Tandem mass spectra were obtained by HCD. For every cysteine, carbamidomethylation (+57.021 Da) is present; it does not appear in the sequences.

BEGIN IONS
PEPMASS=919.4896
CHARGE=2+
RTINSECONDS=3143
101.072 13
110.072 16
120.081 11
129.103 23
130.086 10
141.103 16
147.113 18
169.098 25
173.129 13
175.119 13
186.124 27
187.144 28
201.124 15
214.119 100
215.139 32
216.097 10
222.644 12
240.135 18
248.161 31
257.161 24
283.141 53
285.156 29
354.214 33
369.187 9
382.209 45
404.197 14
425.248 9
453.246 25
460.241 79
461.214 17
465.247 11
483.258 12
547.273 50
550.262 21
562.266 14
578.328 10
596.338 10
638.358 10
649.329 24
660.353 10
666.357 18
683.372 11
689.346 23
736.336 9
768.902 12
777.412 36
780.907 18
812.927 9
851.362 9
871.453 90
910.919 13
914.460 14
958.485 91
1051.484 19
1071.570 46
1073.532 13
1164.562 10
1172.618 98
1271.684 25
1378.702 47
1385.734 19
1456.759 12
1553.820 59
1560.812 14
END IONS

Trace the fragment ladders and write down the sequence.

The uncharged mass of the precursor at m/z 919.4896 (2+) is 1836.965 Da.

Start at 19.018 (water plus a proton) and follow the y series from the C-terminus:
y1 147.113: +128.095 = K
y2 248.161: +101.048 = T
y4 460.241: +212.080 = a gap that may be D + P (this step gives no order)
y5 547.273: +87.032 = S
y6 660.353: +113.080 = L/I
y8 871.453: +211.100 = a gap that may be N + P (this step gives no order)
y9 958.485: +87.032 = S
y10 1071.570: +113.085 = L/I
y11 1172.618: +101.048 = T
y12 1271.684: +99.066 = V
y13 1385.734: +114.050 = N
y14 1456.759: +71.025 = A
y15 1553.820: +97.061 = P
Going from the last y ion to the whole peptide (MH+): 284.15 = a gap that may be Q + R (this step gives no order)

With a proton (1.007) as the starting point, the b ladder from the N-terminus reads:
b? 214.119: +213.112 = a gap that may be G + R, or N + V (this step gives no order)
b? 285.156: +71.037 = A
b? 382.209: +97.053 = P
b? 453.246: +71.037 = A
b? 666.357: +213.111 = a gap that may be G + R, or N + V (this step gives no order)

The steps fix [gap 213.112]APANVTLS[gap 211.100]LS[gap 212.080]TK, where a mass stands for residues that they leave open. L stands for leucine or isoleucine, which have the same mass.

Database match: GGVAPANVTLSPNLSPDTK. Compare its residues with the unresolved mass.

213.112: GGV, 213.111 by calculation
211.100: PN, 211.096 by calculation
212.080: PD, 212.080 by calculation
The peptide's calculated mass is 1836.958 Da.

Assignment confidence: almost certain, 99%
Labelled peaks:
y1-H2O: 129.103
y1-NH3: 130.086
int. AP-CO: 141.103
y1: 147.113
int. AP: 169.098
int. VT-CO: 173.129
a3: 186.124
int. TL-CO: 187.144
int. VT: 201.124
b3: 214.119
int. TL: 215.139
int. APA: 240.135
y2: 248.161
a4: 257.161
int. PAN: 283.141
b4: 285.156
a5: 354.214
b5: 382.209
a6: 425.248
b6: 453.246
y4: 460.241
int. PANVT: 483.258
y5: 547.273
b7-NH3: 550.262
int. PANVTL: 596.338
a8: 638.358
b8-NH3: 649.329
y6: 660.353
b8: 666.357
y15-NH3++: 768.902
y15++: 777.412
y16++: 812.927
y8: 871.453
y9: 958.485
y10: 1071.570
y11: 1172.618
y12: 1271.684
y13: 1385.734
y14: 1456.759
y15: 1553.820